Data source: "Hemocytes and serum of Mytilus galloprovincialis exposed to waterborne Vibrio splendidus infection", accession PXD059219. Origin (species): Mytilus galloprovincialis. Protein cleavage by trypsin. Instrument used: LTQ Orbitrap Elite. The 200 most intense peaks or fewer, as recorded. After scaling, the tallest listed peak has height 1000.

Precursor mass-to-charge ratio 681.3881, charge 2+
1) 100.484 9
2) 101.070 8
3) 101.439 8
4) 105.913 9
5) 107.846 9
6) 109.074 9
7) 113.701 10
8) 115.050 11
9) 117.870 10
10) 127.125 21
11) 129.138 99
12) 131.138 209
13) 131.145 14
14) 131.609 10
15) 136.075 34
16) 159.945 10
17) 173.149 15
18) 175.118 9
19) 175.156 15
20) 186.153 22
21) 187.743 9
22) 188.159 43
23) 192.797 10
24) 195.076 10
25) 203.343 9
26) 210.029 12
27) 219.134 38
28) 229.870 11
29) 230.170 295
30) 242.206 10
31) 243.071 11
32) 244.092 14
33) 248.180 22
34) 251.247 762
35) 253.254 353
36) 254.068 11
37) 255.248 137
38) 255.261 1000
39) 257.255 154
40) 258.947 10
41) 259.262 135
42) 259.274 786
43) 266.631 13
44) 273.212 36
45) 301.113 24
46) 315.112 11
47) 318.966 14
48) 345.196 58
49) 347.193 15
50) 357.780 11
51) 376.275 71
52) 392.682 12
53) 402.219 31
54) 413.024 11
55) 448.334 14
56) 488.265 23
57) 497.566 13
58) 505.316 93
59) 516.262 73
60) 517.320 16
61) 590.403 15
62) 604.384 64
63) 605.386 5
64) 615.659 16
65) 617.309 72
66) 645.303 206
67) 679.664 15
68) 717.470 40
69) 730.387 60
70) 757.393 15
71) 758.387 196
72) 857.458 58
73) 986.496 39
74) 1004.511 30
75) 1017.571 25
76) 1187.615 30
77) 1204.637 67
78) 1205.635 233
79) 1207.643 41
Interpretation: (tmt)-DGNELVEK(tmt)
ID confidence: confident, 99%
Other candidates: n/a
PTMs: a TMT 6/10/11-plex tag on the N-terminus and a TMT 6/10/11-plex tag on K8; Formula: C53[13C]8H102N12[15N]2O20; Calculated mass: 1360.7604 Da; Bonds covered: 7 of 7; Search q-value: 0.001; Protein: Transglutaminase 1 (MGAL_10B021275, A0A8B6FEN0); Position in protein: 397-404; Taxon: Mytilus galloprovincialis; Measured neutral mass: 1360.762 Da; Residues whose order the peaks leave open: none
Matched peaks:
* 127.125 = reporter
* 129.138 = reporter
* 131.138 = reporter
* 131.145 = reporter
* 230.170 = cleaved tag
* 345.196 = b(1)
* 376.275 = y(1)
* 402.219 = b(2)
* 488.265 = a(3)
* 505.316 = y(2)
* 516.262 = b(3)
* 604.384 = y(3)
* 605.386 = y(3) isotope
* 617.309 = a(4)
* 645.303 = b(4)
* 717.470 = y(4)
* 730.387 = a(5)
* 758.387 = b(5)
* 857.458 = b(6)
* 986.496 = b(7)
* 1017.571 = y(7)